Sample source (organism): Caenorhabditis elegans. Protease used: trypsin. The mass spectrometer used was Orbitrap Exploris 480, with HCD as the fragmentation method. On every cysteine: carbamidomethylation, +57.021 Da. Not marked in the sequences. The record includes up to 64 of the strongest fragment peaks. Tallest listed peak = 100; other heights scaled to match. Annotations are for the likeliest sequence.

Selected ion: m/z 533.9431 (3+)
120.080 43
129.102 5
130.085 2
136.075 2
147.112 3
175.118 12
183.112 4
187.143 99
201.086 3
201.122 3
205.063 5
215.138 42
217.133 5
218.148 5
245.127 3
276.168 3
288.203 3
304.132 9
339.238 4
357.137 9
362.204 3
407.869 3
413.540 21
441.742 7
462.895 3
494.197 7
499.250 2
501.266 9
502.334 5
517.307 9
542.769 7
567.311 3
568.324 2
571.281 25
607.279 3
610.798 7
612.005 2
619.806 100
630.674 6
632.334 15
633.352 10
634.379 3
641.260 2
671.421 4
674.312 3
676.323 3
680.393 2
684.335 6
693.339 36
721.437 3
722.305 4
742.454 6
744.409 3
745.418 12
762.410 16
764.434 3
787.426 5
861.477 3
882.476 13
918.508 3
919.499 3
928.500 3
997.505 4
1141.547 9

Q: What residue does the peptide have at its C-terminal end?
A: Arginine, i.e. R.

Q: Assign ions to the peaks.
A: immonium F (120.080), y1 (175.118), a2 (187.143), b2 (215.138), FP-CO internal (217.133), FP internal (245.127), y2 (276.168), PGSD internal (357.137), b3 (362.204), y11^3 (413.540), y7^2 (441.742), PGSDH internal (494.197), y8^2 (499.250), y4 (517.307), y9^2 (542.769), y10^2 (571.281), PGSDHI internal (607.279), y11-H2O^2 (610.798), y11^2 (619.806), y5 (632.334), y12-H2O^2 (684.335), y12^2 (693.339), y6 (745.418), y7 (882.476), y8 (997.505), y10 (1141.547)

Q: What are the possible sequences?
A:
  TLFPGSDHIDQLTR	high, 99%